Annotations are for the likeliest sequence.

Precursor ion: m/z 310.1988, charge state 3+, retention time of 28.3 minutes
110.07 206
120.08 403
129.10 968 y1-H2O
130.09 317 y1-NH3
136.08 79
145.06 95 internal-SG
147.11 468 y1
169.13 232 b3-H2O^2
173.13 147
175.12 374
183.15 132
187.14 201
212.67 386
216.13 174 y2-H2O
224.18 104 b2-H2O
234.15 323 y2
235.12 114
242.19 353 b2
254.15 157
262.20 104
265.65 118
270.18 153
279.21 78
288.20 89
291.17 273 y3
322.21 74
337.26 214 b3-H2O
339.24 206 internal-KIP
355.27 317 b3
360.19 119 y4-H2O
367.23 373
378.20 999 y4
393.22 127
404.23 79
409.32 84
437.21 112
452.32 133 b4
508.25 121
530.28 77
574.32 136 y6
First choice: LKIPVSGSK (confident)
Elemental formula: C42H77N11O12
Calculated monoisotopic mass: 927.5753 Da
Precursor mass error: -0.8 ppm
Intensity explained: 59%
Backbone bonds with an ion: 7 of 8
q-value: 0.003
Source protein: Cytochrome c oxidase assembly factor 1 homolog (COA1, Q9GZY4)
Position in protein: 89-97
Taxon: Homo sapiens
Observed mass: 927.575 Da
Order not shown by the fragments: L1-K2

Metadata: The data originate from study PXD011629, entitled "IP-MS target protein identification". Antibody cross-linked to CNBr-activated Sepharose 4B, pull-down from membrane or nuclear extracts; target band excised from Coomassie-stained SDS-PAGE, in-gel digested; LC-MS/MS on Q Exactive or LTQ Orbitrap Velos. The sample: material: SDS-PAGE gel band of immunoprecipitate; treatment: immunoprecipitation with monoclonal antibody; extract: antibody pull-down, in-gel digest. Cleaved with trypsin. The peptide ions were fragmented by HCD.